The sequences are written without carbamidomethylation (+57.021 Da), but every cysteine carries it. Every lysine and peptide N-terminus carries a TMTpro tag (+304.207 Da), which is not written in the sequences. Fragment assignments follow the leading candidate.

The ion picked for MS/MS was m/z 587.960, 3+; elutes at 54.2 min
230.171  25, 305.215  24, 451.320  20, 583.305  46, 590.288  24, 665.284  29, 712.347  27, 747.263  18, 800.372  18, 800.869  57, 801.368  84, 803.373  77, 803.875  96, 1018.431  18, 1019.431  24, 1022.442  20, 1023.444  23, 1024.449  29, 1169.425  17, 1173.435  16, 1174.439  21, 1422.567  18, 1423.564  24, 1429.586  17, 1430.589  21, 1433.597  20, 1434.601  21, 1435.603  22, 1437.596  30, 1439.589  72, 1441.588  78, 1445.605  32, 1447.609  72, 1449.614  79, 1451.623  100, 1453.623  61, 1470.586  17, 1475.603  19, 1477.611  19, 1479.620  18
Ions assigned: no assignments
Leading candidate: unassigned
Measured neutral mass: 1760.858 Da

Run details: The analysed material came from Homo sapiens. Sample conditions: material: cells. The proteins had been digested by trypsin. Fragmentation technique: HCD.